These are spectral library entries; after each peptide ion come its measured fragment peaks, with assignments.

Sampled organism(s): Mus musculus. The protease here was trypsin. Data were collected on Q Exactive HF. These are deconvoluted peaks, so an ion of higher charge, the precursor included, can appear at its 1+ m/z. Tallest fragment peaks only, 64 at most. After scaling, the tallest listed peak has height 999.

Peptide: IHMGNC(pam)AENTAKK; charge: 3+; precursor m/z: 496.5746
102.055 182 Imm-E
104.017 170
104.053 177 Imm-M
110.072 480 Imm-H
129.102 999 y1-H2O
130.032 249
130.086 178 y1-NH3
136.076 39
138.066 28
147.059 594
147.113 286 y1
153.066 82
159.076 33
166.061 471
170.092 443
173.129 30
175.119 109
178.134 69
193.108 41
198.087 31
200.139 152
201.087 32
216.098 119
218.096 328
223.155 106 a2
229.064 65
231.575 79
232.140 195
234.124 315
246.091 189
251.150 716 b2
275.208 223 y2
287.135 32 int(NTA)
289.131 43
298.085 27
311.642 90
324.649 27
327.130 46
341.643 105
346.244 130 y3
350.157 77
364.154 35 b6^2
382.190 187 b3
416.177 28 int(AENT)
432.176 91
440.171 93 int(HMGN)
447.292 140 y4
477.822 118
501.241 191
508.232 32
544.310 35 y5-NH3
553.255 249 b5
561.336 328 y5
572.279 58
622.276 226
659.310 152
672.367 122 y6-H2O
690.378 486 y6
727.303 143 b6
746.342 473
761.414 156 y7
798.336 29 b7
1237.563 74 y11
1374.624 69 y12
Estimated confidence: strong